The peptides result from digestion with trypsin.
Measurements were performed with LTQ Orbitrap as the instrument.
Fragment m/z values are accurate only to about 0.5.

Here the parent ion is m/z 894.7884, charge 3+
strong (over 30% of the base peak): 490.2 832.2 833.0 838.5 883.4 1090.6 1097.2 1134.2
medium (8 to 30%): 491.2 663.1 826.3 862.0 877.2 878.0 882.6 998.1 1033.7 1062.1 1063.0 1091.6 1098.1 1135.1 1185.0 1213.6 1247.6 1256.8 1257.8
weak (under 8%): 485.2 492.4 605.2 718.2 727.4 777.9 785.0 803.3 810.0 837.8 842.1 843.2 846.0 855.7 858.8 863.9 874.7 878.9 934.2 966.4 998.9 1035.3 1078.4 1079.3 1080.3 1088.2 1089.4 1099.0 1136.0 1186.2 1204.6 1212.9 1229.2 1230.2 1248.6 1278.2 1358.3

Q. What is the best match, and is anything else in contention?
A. VASGTSGGAQIAQLMSDQIDHIEVVR - 99%

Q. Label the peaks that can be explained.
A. y13++ 777.9; y24+++ 838.5; y14++ 842.1; y25+++ 862.0; y15++ 877.2; y16++ 934.2; y17++ 998.1; y18++ 1033.7; y19++ 1062.1; y20++ 1090.6; y21++ 1134.2; y22++ 1185.0; y23++ 1213.6; y24-H2O++ 1247.6; y24++ 1256.8

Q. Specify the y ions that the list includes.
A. y13, y14, y15, y16, y17, y18, y19, y20, y21, y22, y23, y24 and y25.

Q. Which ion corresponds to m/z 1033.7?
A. mz=1033.7; ion=y18++; description=the last 18 residues (AQIAQLMSDQIDHIEVVR), charge 2+